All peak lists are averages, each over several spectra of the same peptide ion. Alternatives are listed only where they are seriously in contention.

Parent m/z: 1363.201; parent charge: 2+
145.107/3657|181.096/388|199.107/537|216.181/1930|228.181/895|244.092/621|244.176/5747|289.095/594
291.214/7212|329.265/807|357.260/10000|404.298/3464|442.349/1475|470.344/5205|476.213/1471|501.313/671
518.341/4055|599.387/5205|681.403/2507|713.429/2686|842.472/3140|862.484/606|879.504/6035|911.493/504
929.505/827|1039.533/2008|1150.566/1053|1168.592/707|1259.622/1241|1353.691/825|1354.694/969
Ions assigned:
y1 +K[iTRAQ4plex]: 291.214
y2 +I: 404.298
y3 +N: 518.341
y4 +Y: 681.403
y6 +PT: 879.504
y7 +C[Carbamidomethyl]: 1039.533
y10 +SVQ: 1353.691
b1 +[iTRAQ4plex]-V: 244.176
b2 +I: 357.260
b3 +I: 470.344
b4 +E: 599.387
b5 +N: 713.429
b6 +E: 842.472
b7 +S: 929.505
b10 +TND: 1259.622
y3-NH3: 501.313
y6-NH3: 862.484
y8-NH3: 1150.566
b7-H2O: 911.493
a1: 216.181
a2: 329.265
a3: 442.349
p-NH3^2+: 1354.694
internal-PT-H2O: 181.096
internal-PT: 199.107
internal-EN: 244.092
internal-QC[Carbamidomethyl]: 289.095
internal-PTYN: 476.213
cleaved tag: 145.107
Proposed peptide: [iTRAQ4plex]-VIIENESTNDISVQC[Carbamidomethyl]PTYNIK[iTRAQ4plex], 0.99
PTMs: an iTRAQ 4-plex tag on the N-terminus, carbamidomethylation on C15 and an iTRAQ 4-plex tag on K21 | Elemental formula: C112[13C]6H193N29[15N]2O40S | Calculated mass: 2724.3884 Da | Matched intensity: 98% | Protein: High molecular weight rhoptry protein 3 (RhopH3, Q8I395) | Location: 217-237 | Species: Plasmodium falciparum | Stretches of unproven order: T8-D10, S12-Q14, P16-T17

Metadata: The sample was obtained from Plasmodium falciparum. Fragmentation was carried out by HCD.